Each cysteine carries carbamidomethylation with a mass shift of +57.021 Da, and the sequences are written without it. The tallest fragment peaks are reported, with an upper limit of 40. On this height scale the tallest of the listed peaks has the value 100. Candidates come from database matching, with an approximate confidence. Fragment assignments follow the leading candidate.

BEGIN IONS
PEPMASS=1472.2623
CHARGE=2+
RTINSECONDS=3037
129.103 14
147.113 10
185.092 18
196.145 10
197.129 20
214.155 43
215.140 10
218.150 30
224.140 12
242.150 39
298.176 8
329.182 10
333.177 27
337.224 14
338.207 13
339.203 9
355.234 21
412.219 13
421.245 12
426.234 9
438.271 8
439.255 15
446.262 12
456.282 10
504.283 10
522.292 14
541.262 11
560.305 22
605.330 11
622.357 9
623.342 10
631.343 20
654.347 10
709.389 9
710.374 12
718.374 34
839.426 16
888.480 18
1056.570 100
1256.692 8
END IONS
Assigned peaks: y(1)-H2O+ (129.103), y(1)+ (147.113), int. SP (185.092), int. LT-H2O (197.129), a(2)+ (214.155), int. LT (215.140), y(2)+ (218.150), b(2)-H2O+ (224.140), b(2)+ (242.150), int. PSL (298.176), int. AGLS (329.182), y(3)+ (333.177), b(3)-H2O+ (337.224), b(3)-NH3+ (338.207), int. LPAG (339.203), b(3)+ (355.234), int. PSLN (412.219), int. PAGLS (426.234), b(4)-H2O+ (438.271), b(4)-NH3+ (439.255), y(4)+ (446.262), b(4)+ (456.282), int. PSLNE (541.262), y(5)+ (560.305), y(6)+ (631.343), int. PSLNEL (654.347), y(7)+ (718.374), y(9)+ (888.480), y(11)+ (1056.570), y(13)+ (1256.692)
Best candidate: QILTTTSPSLNELSSDSLPAGLSANIDAK 0.90
Modifications: none
Chemical formula: C125H211N33O48
Mass error: +0.6 ppm
Cleavages seen: 13 of 28
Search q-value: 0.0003
Precursor neutral mass: 2942.510 Da
Residues the ladder does not order: Q1-I2, T5-D16, S17-L18, P19-A20, G21-L22

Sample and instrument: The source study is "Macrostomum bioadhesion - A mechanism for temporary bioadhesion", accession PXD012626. The biological material was derived from Macrostomum lignano. Recorded for this sample: strain: DV1. Proteins were proteolysed with trypsin. Peptides were fragmented with HCD and the spectra were recorded on Q Exactive.